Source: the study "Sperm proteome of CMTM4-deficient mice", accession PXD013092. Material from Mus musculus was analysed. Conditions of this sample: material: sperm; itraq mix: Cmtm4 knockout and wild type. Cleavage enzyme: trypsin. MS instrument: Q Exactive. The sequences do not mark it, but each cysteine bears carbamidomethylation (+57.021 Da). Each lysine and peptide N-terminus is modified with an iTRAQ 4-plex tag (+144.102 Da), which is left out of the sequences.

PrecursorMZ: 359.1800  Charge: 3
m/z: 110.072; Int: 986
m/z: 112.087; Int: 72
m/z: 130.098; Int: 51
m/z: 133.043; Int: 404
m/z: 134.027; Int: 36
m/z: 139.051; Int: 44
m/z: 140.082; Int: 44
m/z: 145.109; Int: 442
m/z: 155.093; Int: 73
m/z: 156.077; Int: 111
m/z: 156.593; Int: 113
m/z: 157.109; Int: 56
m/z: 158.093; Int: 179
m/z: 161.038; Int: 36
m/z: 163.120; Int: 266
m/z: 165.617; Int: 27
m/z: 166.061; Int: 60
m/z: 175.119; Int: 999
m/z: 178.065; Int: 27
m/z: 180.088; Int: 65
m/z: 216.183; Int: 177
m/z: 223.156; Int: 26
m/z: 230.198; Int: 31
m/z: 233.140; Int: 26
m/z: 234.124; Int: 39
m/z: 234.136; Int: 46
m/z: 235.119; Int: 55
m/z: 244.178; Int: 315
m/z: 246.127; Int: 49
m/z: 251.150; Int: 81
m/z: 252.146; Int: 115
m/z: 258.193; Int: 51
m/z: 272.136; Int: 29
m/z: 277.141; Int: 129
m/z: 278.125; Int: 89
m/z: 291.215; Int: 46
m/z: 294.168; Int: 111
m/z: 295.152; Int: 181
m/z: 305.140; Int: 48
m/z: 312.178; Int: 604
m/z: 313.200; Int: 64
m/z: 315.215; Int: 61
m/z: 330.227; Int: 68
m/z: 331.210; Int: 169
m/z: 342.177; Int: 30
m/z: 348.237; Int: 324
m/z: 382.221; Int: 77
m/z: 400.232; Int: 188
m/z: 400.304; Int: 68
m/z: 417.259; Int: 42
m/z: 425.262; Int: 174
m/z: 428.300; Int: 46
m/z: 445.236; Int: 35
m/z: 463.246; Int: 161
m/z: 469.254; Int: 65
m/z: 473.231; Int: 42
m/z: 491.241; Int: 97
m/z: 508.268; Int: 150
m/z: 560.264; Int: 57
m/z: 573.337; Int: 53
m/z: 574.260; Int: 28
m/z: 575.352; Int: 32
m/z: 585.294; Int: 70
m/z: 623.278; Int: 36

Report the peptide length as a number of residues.
Residues: 7.

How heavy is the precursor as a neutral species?
Computed: 1074.518 Da. Method: (m/z − 1.00728) × 3.

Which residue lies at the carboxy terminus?
That is arginine (R).

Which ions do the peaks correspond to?
y1 +R 175.119 | y2 +H 312.178 | y2^2 156.593 | y3 +I 425.262 | y4 +C 585.294 | y6^3 +SC 278.125 | b1 +V 244.178 | b2 +S 331.210 | b3 +C 491.241 | y1-H2O 157.109 | y1-NH3 158.093 | y2-H2O 294.168 | y2-NH3 295.152 | b2-H2O 313.200 | b3-H2O 473.231 | a1 216.183 | a3 463.246 | internal IH-CO 223.156 | internal IH 251.150 | H immonium 110.072 | R-NH3 immonium 112.087 | C(cam) immonium 133.043 | tag ion 145.109

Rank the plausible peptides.
VSCCIHR
Match confidence: confident